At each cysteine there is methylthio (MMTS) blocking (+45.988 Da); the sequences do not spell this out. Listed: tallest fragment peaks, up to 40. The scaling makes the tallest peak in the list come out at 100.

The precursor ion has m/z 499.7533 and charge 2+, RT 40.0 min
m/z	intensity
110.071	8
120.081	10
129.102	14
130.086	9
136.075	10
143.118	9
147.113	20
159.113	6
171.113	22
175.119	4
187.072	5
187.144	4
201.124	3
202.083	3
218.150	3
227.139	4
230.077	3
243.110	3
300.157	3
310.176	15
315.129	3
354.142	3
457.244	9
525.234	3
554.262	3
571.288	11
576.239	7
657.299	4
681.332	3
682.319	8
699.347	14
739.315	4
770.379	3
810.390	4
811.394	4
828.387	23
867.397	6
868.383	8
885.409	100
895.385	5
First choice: LGEQNFYK
Reliability: firm
Elemental formula: C46H67N11O14; Calculated mass: 997.4869 Da; Precursor error: +5.2 ppm; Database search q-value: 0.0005; Protein match: Collagen alpha-2(VI) chain (Col6a2, A6JKC0)
Labelled peaks: 147.11 -> y1, 310.18 -> y2, 457.24 -> y3, 571.29 -> y4, 699.35 -> y5, 828.39 -> y6, 885.41 -> y7, 171.11 -> b2, 300.16 -> b3, 129.10 -> y1-H2O, 130.09 -> y1-NH3, 554.26 -> y4-NH3, 682.32 -> y5-NH3, 867.40 -> y7-H2O, 868.38 -> y7-NH3, 525.23 -> b5-NH3, 143.12 -> a2, 187.07 -> internal-GE, 243.11 -> internal-QN, 315.13 -> internal-GEQ, 120.08 -> immonium F, 136.08 -> immonium Y

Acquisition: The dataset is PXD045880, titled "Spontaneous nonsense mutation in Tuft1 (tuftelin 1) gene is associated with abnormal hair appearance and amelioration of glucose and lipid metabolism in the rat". Sample species: Rattus norvegicus. Conditions of this sample: strain: BXH6 recombinant inbred; material: liver; genotype: wild type. Peptides were produced with trypsin as the protease. Note that the data were acquired on Orbitrap Exploris 480 with HCD fragmentation.